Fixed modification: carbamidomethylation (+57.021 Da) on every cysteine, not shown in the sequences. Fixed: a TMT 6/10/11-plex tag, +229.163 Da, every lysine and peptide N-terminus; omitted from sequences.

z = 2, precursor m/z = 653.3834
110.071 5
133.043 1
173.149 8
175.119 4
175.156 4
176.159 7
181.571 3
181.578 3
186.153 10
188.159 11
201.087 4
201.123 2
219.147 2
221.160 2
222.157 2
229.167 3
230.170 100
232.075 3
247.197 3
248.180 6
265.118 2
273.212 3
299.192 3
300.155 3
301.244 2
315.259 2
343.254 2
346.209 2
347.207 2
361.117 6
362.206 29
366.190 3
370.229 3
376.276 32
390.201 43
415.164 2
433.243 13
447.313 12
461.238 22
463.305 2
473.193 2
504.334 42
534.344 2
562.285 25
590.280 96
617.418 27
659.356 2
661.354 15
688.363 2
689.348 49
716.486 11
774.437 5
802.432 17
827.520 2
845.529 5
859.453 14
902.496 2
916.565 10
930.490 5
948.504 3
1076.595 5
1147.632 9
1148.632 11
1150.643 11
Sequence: CAEVIGAK (99%)
Modified residues: only the fixed ones
Chemical formula: C51[13C]8H102N12[15N]2O16S
Error: -0.4 ppm
Share of listed intensity explained: 79%
Bonds covered: 7 of 7
Organism: Mus musculus
Observed mass: 1304.752 Da
Fragment annotation: [(133.043, "imm C(cam)"), (201.087, "int AE"), (230.170, "intact tag"), (300.155, "int AEV"), (362.206, "a1"), (376.276, "y1"), (390.201, "b1"), (433.243, "a2"), (447.313, "y2"), (461.238, "b2"), (504.334, "y3"), (562.285, "a3"), (590.280, "b3"), (617.418, "y4"), (661.354, "a4"), (689.348, "b4"), (716.486, "y5"), (774.437, "a5"), (802.432, "b5"), (827.520, "y6-H2O"), (845.529, "y6"), (859.453, "b6"), (902.496, "a7"), (916.565, "y7"), (930.490, "b7")]

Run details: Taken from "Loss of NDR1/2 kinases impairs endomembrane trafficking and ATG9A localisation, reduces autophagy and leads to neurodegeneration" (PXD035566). Organism: Mus musculus. Experimental condition: strain: C57BL/6J background; material: hippocampus; time: postnatal day 20; extract: total proteome (phospho-enrichment flow-through), high-pH reversed-phase fraction; tmt mix: 5 control and 5 Ndr1/2 double knockout hippocampi; fraction: high-pH fraction 4. Enzymatic digestion was performed using trypsin. These are HCD spectra acquired on Orbitrap Eclipse.